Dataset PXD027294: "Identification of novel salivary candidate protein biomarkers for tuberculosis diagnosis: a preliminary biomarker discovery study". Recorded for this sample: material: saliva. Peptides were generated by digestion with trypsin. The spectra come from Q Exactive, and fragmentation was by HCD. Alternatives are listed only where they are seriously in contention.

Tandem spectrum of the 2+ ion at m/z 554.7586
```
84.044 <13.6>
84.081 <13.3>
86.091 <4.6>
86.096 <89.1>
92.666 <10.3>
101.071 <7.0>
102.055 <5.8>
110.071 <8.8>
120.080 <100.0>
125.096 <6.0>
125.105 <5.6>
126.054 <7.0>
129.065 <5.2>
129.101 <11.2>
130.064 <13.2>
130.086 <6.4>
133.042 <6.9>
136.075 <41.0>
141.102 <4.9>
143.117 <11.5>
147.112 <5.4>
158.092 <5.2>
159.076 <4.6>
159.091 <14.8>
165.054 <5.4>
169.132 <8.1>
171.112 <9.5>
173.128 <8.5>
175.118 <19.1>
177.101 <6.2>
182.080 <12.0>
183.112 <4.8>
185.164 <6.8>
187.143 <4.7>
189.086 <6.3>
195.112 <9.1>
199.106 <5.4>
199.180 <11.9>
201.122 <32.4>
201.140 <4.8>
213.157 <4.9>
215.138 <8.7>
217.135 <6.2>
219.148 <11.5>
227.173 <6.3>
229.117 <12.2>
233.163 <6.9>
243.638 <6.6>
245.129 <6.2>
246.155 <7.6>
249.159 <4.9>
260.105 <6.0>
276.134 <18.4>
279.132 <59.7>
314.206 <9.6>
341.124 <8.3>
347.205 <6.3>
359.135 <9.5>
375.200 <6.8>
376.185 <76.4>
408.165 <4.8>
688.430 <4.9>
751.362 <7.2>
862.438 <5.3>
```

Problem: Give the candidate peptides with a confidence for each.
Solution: AGFVC(cam)PTPPY (confidence 0.99)

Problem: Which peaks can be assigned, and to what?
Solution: [(101.071, "a2"), (120.080, "imm. F"), (129.065, "b2"), (133.042, "imm. C(cam)"), (136.075, "imm. Y"), (182.080, "y1"), (276.134, "b3"), (279.132, "y2"), (341.124, "int. C(cam)PT-H2O"), (347.205, "a4"), (359.135, "int. C(cam)PT"), (375.200, "b4"), (376.185, "y3")]

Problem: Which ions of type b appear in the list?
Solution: b2, b3 and b4.

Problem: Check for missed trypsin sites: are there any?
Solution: No site was missed.

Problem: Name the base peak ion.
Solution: The ion at m/z 120.080 is imm. F, corresponding to the immonium ion of phenylalanine.